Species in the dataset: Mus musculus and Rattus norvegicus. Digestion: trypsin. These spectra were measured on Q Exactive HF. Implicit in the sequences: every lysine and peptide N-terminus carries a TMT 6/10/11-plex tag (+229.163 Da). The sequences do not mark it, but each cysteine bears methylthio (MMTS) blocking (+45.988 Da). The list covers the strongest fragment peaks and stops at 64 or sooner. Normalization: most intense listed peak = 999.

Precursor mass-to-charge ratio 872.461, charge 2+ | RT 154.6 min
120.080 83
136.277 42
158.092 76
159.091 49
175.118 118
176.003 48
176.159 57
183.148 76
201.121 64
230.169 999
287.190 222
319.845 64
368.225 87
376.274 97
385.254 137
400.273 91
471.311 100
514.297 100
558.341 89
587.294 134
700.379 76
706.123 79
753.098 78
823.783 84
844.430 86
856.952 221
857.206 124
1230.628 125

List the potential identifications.
GLASVQWSGDEPLR (confident)

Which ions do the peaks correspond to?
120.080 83 ?
136.277 42 ?
158.092 76 y1-NH3+
159.091 49 imm. W
175.118 118 y1+
176.003 48 ?
176.159 57 ?
183.148 76 ?
201.121 64 ?
230.169 999 whole tag
287.190 222 b1+
319.845 64 ?
368.225 87 y3-NH3+
376.274 97 ?
385.254 137 y3+
400.273 91 b2+
471.311 100 b3+
514.297 100 y4+
558.341 89 b4+
587.294 134 ?
700.379 76 ?
706.123 79 ?
753.098 78 ?
823.783 84 ?
844.430 86 ?
856.952 221 ?
857.206 124 ?
1230.628 125 b10+

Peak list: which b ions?
b1, b2, b3, b4 and b10.